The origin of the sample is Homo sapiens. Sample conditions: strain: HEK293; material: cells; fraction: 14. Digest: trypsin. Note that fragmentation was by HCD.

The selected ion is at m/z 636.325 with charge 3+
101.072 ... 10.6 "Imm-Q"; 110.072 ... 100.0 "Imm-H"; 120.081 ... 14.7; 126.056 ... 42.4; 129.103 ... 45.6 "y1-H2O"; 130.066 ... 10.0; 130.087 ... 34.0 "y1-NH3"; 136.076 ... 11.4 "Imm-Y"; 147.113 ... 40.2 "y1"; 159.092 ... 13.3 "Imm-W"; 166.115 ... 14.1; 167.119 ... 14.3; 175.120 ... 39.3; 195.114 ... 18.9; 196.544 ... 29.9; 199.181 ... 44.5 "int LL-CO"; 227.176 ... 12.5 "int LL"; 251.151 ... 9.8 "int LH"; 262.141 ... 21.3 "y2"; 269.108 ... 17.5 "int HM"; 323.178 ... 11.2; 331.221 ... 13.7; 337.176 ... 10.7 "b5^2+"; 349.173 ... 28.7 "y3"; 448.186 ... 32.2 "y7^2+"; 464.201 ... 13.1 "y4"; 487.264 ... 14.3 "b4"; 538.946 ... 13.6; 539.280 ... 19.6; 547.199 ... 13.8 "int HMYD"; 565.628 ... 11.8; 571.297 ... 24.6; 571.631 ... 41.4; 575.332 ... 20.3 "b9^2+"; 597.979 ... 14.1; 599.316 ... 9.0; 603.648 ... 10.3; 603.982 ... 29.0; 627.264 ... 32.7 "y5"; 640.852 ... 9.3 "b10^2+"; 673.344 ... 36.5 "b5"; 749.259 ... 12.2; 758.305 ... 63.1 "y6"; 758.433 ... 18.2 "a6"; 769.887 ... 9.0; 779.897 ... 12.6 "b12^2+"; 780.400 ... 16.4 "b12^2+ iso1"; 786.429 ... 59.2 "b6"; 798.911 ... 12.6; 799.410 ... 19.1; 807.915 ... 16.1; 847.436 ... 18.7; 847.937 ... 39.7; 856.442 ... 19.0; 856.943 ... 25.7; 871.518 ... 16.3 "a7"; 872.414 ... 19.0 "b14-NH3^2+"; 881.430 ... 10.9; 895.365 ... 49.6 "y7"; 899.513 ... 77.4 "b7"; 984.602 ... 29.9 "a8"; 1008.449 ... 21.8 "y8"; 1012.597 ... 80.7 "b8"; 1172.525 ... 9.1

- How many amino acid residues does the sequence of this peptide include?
  A total of 15 residues.

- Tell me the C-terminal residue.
  That is lysine (K).

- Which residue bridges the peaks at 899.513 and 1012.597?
  Gap of 113.084 observed, consistent with residue mass 113.084 for leucine or isoleucine (L/I).

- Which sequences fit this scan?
  TRQTWLLLHMYDSDK
Probability: 0.99
Not ruled out: nothing close

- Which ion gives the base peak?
  The peak at m/z 110.072 is the ion Imm-H, which here means the immonium ion of histidine.